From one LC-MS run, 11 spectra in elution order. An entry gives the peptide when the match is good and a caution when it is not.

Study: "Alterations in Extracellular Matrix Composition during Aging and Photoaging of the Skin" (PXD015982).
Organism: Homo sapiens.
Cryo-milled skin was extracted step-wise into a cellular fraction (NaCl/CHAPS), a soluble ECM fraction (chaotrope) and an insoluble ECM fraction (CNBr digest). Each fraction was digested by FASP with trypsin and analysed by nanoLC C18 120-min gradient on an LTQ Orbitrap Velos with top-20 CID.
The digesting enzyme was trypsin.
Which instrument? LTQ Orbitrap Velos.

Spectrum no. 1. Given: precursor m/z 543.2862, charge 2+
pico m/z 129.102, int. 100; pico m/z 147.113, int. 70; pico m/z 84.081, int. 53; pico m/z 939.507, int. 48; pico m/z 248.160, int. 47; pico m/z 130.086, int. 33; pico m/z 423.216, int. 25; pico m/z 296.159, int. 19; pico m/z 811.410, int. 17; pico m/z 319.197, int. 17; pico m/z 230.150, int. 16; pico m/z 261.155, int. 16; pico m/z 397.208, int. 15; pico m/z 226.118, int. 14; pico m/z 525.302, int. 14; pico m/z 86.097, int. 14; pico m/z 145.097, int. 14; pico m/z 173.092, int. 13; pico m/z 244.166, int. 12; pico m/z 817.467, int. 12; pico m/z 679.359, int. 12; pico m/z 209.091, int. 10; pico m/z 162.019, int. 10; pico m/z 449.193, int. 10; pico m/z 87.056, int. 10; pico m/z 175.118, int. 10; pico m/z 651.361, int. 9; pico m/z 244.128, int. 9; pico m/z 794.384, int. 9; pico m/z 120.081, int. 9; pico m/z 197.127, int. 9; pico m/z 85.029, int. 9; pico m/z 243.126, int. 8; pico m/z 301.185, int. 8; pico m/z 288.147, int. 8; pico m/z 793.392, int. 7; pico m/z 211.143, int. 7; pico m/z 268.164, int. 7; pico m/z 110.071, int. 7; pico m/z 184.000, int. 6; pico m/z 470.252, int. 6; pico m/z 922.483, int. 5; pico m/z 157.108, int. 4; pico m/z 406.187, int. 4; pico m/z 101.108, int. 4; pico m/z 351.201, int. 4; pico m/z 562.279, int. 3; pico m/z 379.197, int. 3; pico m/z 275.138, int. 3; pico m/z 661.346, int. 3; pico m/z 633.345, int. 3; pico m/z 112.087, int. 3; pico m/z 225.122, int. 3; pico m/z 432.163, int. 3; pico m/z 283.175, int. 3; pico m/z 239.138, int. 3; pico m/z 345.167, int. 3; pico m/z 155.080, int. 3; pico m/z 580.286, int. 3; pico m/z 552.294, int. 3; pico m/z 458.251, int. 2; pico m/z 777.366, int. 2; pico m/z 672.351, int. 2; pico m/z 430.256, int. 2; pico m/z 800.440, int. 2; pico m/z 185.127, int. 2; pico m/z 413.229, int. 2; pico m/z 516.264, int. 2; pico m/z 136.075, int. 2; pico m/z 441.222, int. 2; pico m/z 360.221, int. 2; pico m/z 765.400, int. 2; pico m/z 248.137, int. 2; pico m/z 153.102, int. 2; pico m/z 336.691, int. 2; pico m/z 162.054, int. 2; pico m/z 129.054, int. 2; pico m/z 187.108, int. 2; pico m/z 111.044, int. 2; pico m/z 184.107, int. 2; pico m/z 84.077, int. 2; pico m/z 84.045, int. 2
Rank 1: no confident match
Precursor neutral mass: 1084.558 Da

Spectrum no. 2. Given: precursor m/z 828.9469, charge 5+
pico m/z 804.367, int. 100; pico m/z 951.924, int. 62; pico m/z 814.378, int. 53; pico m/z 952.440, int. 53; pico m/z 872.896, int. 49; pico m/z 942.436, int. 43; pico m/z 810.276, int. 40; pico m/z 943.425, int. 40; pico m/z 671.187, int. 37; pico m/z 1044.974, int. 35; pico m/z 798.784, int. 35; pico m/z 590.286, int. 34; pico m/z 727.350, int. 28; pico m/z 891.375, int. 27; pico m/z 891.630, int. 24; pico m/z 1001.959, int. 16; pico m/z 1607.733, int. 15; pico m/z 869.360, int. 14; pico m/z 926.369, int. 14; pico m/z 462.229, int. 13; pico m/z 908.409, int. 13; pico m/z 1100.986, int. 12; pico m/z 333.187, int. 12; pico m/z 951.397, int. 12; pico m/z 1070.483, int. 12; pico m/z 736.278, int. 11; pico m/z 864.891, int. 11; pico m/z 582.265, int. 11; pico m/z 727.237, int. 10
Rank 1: GYSGSQASDNEGHSEDSDTQSVSAHGQAGSHQQSHQESAR (very likely, 90%)
Mods: none
Explained intensity: 62%
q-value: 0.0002
Precursor neutral mass: 4139.698 Da
Residues the ladder does not order: G1-Q20, S21-V22, G26-H31, S38-R40
Peak identities:
| m/z | ion |
|---|---|
| 333.19 | y(3) +SAR |
| 462.23 | y(4) +E |
| 590.29 | y(5) +Q |
| 727.35 | y(6) +H |
| 814.38 | y(7) +S |
| 942.44 | y(8) +Q |
| 1070.48 | y(9) +Q |
| 1607.73 | y(15) |
| 804.37 | y(15) 2+ |
| 872.90 | y(16) 2+ +H |
| 582.27 | y(16) 3+ |
| 908.41 | y(17) 2+ +A |
| 951.92 | y(18) 2+ +S |
| 1044.97 | y(20) 2+ +SV |
| 943.43 | y(18)-NH3 2+ |

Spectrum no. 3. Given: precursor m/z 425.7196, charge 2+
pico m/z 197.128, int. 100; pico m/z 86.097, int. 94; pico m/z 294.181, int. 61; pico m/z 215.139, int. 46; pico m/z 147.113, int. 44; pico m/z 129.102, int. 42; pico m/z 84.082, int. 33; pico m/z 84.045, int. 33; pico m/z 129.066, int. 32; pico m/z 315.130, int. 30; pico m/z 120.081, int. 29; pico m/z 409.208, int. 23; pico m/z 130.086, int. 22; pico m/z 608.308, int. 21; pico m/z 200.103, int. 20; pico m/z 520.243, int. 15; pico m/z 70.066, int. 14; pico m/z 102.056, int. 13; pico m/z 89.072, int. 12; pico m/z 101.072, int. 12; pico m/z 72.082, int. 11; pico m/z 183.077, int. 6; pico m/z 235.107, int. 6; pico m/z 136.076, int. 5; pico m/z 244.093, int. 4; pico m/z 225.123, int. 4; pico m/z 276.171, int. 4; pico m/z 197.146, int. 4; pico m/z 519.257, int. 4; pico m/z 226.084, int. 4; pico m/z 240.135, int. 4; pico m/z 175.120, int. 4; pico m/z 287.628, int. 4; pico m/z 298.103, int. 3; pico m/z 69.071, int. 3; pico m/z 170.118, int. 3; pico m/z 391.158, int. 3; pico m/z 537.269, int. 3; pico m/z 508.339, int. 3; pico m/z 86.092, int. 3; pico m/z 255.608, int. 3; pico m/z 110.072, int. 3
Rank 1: not identified
Precursor neutral mass: 849.425 Da

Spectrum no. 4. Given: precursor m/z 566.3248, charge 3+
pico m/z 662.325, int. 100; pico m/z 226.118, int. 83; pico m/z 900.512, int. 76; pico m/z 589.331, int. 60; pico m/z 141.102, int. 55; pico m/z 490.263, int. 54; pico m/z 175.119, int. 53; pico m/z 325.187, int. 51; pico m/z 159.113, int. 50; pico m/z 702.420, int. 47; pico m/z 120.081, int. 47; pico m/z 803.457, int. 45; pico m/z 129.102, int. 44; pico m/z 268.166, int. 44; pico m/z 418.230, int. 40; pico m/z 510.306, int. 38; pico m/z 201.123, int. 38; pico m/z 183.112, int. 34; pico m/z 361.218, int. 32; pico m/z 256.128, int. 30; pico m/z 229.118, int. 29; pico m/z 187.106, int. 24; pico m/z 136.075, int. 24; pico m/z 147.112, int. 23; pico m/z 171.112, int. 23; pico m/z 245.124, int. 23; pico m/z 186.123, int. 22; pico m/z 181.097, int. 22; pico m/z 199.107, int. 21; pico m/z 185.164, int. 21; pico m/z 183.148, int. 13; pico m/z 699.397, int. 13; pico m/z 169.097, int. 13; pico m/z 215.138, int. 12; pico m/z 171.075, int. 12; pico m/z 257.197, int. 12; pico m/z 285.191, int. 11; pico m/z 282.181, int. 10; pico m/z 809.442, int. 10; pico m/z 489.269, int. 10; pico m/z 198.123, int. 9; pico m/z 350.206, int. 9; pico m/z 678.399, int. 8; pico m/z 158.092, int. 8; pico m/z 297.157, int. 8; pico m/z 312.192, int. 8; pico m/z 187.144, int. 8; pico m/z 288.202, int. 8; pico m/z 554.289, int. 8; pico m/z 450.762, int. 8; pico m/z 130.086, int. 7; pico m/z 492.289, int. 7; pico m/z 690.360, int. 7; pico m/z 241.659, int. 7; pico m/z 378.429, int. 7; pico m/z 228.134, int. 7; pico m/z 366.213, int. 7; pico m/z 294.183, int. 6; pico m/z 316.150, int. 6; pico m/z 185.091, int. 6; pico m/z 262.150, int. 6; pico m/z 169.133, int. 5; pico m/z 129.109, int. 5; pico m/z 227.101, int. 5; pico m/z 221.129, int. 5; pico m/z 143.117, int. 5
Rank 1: no confident match
Precursor neutral mass: 1695.953 Da

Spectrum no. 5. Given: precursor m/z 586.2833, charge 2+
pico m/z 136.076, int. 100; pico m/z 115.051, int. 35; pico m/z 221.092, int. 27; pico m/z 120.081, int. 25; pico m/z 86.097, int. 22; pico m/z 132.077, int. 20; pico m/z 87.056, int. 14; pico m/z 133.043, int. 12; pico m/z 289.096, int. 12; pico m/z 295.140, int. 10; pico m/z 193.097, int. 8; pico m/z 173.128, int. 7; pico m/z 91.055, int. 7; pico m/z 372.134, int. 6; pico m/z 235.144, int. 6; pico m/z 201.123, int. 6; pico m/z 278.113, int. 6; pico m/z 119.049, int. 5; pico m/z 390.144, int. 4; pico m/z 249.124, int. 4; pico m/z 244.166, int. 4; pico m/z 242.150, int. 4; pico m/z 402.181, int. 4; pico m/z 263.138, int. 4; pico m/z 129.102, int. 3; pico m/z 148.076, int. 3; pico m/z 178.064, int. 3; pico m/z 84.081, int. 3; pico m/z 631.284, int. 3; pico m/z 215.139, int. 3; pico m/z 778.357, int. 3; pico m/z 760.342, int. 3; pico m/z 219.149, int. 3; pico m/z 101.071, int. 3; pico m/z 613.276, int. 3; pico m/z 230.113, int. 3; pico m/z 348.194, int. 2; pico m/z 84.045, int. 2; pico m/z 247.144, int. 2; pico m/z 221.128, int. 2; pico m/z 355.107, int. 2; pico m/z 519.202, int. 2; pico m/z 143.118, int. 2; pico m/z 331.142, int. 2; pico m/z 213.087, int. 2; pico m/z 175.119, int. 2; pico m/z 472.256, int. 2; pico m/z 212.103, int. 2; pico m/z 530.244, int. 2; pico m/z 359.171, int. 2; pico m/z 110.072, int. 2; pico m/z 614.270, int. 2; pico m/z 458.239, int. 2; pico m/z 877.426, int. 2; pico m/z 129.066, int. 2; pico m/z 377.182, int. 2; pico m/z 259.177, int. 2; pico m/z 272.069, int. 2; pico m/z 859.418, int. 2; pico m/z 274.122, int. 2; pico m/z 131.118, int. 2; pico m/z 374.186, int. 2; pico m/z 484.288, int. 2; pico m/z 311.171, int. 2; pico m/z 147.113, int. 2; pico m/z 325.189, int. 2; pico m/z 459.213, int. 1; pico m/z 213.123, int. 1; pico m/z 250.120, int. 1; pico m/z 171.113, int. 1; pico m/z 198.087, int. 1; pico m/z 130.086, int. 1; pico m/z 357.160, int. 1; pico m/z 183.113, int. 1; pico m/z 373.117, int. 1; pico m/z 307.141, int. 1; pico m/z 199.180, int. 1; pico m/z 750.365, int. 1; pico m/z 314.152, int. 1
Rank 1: no reliable match
Precursor neutral mass: 1170.552 Da

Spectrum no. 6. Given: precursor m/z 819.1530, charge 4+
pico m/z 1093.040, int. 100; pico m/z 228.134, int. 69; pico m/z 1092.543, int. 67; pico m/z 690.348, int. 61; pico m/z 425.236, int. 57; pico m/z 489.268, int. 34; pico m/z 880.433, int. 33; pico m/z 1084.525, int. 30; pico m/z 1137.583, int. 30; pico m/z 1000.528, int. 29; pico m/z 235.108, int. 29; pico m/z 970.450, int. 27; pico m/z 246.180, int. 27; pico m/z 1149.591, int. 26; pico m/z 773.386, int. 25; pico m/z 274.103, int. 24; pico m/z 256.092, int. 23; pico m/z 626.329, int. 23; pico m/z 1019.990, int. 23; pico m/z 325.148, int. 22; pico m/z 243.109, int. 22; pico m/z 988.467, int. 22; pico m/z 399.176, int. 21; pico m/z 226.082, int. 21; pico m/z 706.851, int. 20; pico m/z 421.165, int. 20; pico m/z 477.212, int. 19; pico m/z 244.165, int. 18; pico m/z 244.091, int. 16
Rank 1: LNNQSFGTDLPLVDHQVEEHNIFHNEVK (very likely, 90%)
Mods: none
Explained intensity: 58%
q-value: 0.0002
Precursor neutral mass: 3272.583 Da
Residues the ladder does not order: L1-N2, N3-L10, P11-D14, H15-E19, N21-I22, N25-E26, V27-K28
Peak identities:
| m/z | ion |
|---|---|
| 246.18 | y(2) +VK |
| 489.27 | y(4) +NE |
| 626.33 | y(5) +H |
| 773.39 | y(6) +F |
| 1000.53 | y(8) +NI |
| 1137.58 | y(9) +H |
| 880.43 | y(14) 2+ |
| 1092.54 | y(18) 2+ |
| 228.13 | b(2) +LN |
| 325.15 | b(3)-NH3 |
| 256.09 | int GTD-H2O |
| 274.10 | int GTD |
| 399.18 | int FHN |
| 477.21 | int NQSF |
| 1093.04 | y(18) 2+ M+1 |

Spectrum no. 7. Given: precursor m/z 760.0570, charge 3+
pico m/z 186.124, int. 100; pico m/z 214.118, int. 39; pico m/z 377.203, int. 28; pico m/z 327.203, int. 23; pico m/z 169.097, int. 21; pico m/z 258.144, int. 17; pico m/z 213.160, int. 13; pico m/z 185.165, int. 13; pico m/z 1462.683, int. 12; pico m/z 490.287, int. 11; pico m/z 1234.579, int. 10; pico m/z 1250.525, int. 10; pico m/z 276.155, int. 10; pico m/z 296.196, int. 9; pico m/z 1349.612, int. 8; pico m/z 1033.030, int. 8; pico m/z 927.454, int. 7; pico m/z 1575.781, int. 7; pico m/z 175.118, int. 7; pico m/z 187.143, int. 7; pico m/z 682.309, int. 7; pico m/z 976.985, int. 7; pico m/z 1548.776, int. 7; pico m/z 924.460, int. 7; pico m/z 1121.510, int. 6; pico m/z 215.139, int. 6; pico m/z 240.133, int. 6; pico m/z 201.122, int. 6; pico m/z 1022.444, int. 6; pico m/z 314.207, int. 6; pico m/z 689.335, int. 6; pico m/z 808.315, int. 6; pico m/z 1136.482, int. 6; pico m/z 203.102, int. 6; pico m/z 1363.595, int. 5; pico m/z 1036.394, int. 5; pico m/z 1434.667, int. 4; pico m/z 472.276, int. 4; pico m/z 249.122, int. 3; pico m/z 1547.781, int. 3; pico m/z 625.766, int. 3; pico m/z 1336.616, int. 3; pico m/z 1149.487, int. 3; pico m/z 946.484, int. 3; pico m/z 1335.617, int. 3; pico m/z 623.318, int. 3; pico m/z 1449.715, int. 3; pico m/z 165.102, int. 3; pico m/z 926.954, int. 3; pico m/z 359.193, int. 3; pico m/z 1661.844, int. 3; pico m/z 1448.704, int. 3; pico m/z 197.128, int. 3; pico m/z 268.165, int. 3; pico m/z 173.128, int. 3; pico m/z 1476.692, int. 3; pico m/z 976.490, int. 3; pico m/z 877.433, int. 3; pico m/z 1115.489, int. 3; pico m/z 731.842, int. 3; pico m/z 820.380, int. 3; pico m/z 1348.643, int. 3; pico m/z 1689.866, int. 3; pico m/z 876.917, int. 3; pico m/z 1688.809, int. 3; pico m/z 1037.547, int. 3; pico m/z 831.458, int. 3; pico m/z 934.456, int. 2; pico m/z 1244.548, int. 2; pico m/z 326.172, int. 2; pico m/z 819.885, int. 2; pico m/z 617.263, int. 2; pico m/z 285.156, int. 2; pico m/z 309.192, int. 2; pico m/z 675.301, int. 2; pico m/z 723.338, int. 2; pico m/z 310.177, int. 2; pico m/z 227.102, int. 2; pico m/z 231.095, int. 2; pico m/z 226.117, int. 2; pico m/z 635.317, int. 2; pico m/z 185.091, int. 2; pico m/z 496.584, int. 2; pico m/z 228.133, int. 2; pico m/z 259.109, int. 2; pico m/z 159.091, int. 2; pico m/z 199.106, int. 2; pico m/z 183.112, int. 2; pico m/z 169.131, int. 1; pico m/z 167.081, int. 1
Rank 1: NVLVTLYERDEDNNLLTEK (near certain, 99%)
Mods: none
Explained intensity: 55%
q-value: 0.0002
Precursor neutral mass: 2277.149 Da
Residues the ladder does not order: N1-V2, T5-L6, Y7-E11, N13-L15, E18-K19
Peak identities:
| m/z | ion |
|---|---|
| 276.16 | y(2) +EK |
| 377.20 | y(3) +T |
| 490.29 | y(4) +L |
| 831.46 | y(7) +NNL |
| 946.48 | y(8) +D |
| 819.89 | y(13) 2+ |
| 926.95 | y(15) 2+ +TL |
| 976.49 | y(16) 2+ +V |
| 1033.03 | y(17) 2+ +L |
| 214.12 | b(2) +NV |
| 327.20 | b(3) +L |
| 258.14 | y(2)-H2O |
| 359.19 | y(3)-H2O |
| 472.28 | y(4)-H2O |
| 309.19 | b(3)-H2O |
| 310.18 | b(3)-NH3 |
| 186.12 | a(2) |
| 173.13 | int VT-CO |
| 183.11 | int VT-H2O |
| 185.17 | int VL-CO |
| 187.14 | int TL-CO |
| 197.13 | int TL-H2O |
| 201.12 | int VT |
| 213.16 | int VL |
| 215.14 | int TL |
| 228.13 | int NL |
| 296.20 | int LVT-H2O |
| 314.21 | int LVT |
| 820.38 | y(13) 2+ M+1 |

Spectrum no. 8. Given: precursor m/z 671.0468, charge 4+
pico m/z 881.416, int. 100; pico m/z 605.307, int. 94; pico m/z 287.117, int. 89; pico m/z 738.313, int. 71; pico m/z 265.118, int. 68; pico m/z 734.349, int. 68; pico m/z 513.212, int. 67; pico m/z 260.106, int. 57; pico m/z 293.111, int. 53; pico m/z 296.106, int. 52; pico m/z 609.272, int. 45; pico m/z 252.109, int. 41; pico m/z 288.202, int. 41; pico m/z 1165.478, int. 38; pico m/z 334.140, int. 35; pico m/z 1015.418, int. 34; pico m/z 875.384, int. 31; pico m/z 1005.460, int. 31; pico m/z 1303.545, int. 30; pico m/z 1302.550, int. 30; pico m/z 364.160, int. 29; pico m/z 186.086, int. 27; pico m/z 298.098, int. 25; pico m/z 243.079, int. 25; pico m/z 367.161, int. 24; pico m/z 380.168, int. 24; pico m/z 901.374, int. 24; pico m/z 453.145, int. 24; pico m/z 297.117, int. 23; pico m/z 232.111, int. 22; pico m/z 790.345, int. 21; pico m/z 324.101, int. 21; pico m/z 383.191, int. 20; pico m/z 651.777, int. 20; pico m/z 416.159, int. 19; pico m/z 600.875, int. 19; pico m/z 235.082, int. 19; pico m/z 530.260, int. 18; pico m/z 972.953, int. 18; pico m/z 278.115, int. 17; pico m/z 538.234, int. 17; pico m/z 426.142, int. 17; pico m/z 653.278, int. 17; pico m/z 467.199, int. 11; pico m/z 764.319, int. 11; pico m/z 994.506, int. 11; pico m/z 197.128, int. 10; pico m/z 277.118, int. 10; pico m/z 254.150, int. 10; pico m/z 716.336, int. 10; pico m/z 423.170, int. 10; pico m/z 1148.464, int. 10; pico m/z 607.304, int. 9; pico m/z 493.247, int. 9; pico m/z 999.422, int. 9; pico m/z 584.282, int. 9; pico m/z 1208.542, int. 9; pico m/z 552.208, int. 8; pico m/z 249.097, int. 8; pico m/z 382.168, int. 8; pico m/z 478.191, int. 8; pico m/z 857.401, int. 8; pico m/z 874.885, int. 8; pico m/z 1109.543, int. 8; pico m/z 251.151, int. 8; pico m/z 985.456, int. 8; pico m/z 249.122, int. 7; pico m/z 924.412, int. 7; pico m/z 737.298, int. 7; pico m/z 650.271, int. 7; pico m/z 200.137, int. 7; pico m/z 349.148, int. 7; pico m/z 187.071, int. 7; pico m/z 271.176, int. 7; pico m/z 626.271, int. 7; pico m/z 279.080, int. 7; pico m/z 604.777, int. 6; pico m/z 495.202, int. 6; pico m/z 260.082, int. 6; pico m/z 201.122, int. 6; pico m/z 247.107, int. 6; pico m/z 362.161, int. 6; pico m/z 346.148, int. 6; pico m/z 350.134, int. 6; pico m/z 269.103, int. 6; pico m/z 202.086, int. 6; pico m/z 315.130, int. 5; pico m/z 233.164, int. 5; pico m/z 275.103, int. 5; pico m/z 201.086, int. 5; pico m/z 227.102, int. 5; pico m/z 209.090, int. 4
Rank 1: VC[+57.0215]YEGQPVGEFIHC[+57.0215]LQNHPEHM (near certain, 99%)
Mods: carbamidomethylation on C2 and carbamidomethylation on C14
Explained intensity: 36%
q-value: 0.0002
Precursor neutral mass: 2680.158 Da
Residues the ladder does not order: V1-C2, G5-Q6, G9-I12, L15-Q16, H21-M22
Peak identities:
| m/z | ion |
|---|---|
| 287.12 | y(2) +HM |
| 416.16 | y(3) +E |
| 513.21 | y(4) +P |
| 650.27 | y(5) +H |
| 764.32 | y(6) +N |
| 1005.46 | y(8) +LQ |
| 1165.48 | y(9) +C[+57.0215] |
| 1302.55 | y(10) +H |
| 651.78 | y(10) 2+ |
| 874.89 | y(14) 2+ |
| 924.41 | y(15) 2+ +V |
| 972.95 | y(16) 2+ +P |
| 260.11 | b(2) +VC[+57.0215] |
| 423.17 | b(3) +Y |
| 552.21 | b(4) +E |
| 737.30 | b(6) +GQ |
| 495.20 | y(4)-H2O |
| 1148.46 | y(9)-NH3 |
| 232.11 | a(2) |
| 254.15 | int PVG |
| 297.12 | int EGQ-H2O |
| 315.13 | int EGQ |
| 334.14 | int GEF |
| 346.15 | int HPE-H2O |
| 350.13 | int YEG |
| 364.16 | int HPE |
| 380.17 | int QNH |
| 383.19 | int PVGE |
| 453.15 | int C[+57.0215]YE |
| 478.19 | int YEGQ |
| 530.26 | int PVGEF |
| 1303.55 | y(10) M+1 |

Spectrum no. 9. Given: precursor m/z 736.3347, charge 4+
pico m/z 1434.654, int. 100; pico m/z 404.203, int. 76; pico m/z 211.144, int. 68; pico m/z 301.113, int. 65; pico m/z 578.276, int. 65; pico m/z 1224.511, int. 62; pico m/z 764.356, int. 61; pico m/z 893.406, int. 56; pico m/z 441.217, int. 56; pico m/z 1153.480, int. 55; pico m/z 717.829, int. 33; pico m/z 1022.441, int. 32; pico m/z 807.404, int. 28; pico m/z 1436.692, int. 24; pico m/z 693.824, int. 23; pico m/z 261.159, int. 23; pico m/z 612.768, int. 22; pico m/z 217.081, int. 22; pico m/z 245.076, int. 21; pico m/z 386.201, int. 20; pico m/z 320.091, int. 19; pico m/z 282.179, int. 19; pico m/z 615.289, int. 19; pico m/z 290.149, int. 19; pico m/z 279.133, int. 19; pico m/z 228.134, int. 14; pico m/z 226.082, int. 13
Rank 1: GENLFAITDEGM[+15.9949]DVPLAMEEWHHER (very likely, 90%)
Mods: oxidation on M12
Explained intensity: 77%
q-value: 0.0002
Precursor neutral mass: 2941.310 Da
Residues the ladder does not order: G1-N3, L4-V14, P15-L16, H23-R25
Peak identities:
| m/z | ion |
|---|---|
| 441.22 | y(3) +HER |
| 578.28 | y(4) +H |
| 764.36 | y(5) +W |
| 893.41 | y(6) +E |
| 1022.44 | y(7) +E |
| 1153.48 | y(8) +M |
| 1224.51 | y(9) +A |
| 612.77 | y(9) 2+ |
| 1434.65 | y(11) +PL |
| 717.83 | y(11) 2+ |
| 301.11 | b(3) +GEN |
| 211.14 | int PL |
| 217.08 | int TD |
| 228.13 | int NL |
| 245.08 | int DE |
| 261.16 | int LF |
| 282.18 | int PLA |
| 320.09 | int GM[+15.9949]D |

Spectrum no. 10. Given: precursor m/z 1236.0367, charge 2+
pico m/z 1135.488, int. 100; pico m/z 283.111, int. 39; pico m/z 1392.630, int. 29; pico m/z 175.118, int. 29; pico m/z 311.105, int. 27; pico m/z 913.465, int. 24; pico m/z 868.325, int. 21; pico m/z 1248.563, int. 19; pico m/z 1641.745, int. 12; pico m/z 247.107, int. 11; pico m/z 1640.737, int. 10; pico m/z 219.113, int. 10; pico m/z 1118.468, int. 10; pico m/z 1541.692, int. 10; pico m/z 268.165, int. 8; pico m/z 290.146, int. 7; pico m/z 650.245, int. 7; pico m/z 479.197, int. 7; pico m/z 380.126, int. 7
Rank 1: M[+15.9949]YSVNGYTFGSLPGLSMC[+57.0215]AEDR (very likely, 90%)
Mods: oxidation on M1 and carbamidomethylation on C18
Explained intensity: 89%
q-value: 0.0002
Precursor neutral mass: 2470.059 Da
Residues the ladder does not order: M1-Y2, S3-Y7, T8-F9, G10-S11, P13-L15, S16-M17, C18-E20
Peak identities:
| m/z | ion |
|---|---|
| 175.12 | y(1) +R |
| 290.15 | y(2) +D |
| 650.25 | y(5) +C[+57.0215]AE |
| 868.33 | y(7) +SM |
| 1135.49 | y(10) +PGL |
| 1248.56 | y(11) +L |
| 1392.63 | y(13) +GS |
| 1640.74 | y(15) +TF |
| 311.11 | b(2) +M[+15.9949]Y |
| 247.11 | b(2)-CH4SO |
| 380.13 | b(3)-H2O |
| 479.20 | b(4)-H2O |
| 1118.47 | b(10)-H2O |
| 283.11 | a(2) |
| 268.17 | int LPG |
| 1641.75 | y(15) M+1 |

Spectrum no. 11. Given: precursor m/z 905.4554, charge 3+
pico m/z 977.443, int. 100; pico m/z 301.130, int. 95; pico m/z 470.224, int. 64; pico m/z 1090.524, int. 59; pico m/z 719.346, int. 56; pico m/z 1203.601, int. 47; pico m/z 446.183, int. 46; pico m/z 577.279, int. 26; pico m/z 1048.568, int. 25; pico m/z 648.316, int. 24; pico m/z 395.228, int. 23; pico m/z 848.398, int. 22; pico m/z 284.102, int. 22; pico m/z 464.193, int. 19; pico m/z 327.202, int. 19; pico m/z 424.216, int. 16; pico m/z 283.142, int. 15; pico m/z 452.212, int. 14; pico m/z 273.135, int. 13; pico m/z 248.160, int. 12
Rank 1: HYYIAAEEIIWNYAPSGIDIFTK (near certain, 99%)
Mods: none
Explained intensity: 88%
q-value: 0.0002
Precursor neutral mass: 2713.344 Da
Residues the ladder does not order: H1-Y2, W11-Y13, A14-I20, T22-K23
Peak identities:
| m/z | ion |
|---|---|
| 248.16 | y(2) +TK |
| 395.23 | y(3) +F |
| 1048.57 | y(10) |
| 301.13 | b(2) +HY |
| 464.19 | b(3) +Y |
| 577.28 | b(4) +I |
| 648.32 | b(5) +A |
| 719.35 | b(6) +A |
| 848.40 | b(7) +E |
| 977.44 | b(8) +E |
| 1090.52 | b(9) +I |
| 1203.60 | b(10) +I |
| 446.18 | b(3)-H2O |
| 273.14 | a(2) |
| 470.22 | int PSGID |